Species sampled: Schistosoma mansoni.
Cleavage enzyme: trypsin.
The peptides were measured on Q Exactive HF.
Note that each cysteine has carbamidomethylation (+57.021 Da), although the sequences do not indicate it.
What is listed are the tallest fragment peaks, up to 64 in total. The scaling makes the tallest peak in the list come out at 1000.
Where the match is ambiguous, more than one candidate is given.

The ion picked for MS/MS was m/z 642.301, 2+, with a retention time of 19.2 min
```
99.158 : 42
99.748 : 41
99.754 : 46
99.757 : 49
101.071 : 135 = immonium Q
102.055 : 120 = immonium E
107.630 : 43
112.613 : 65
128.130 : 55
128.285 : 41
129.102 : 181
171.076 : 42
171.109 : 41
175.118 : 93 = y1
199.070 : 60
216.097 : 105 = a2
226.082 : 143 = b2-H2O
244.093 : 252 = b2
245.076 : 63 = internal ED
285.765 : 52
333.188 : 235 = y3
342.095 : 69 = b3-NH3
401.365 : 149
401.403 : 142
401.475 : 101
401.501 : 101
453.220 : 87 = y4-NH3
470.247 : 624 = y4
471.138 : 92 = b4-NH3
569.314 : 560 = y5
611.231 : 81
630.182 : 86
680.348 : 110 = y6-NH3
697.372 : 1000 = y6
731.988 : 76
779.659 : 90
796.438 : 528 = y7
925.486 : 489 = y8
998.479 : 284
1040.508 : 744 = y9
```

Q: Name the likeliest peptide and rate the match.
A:
1. NEDEVQVHSAR (confidence 99%)

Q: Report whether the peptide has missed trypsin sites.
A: No.

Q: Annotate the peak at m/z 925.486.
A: The identity of the m/z 925.486 peak is y8: the last 8 residues (EVQVHSAR), charge 1+.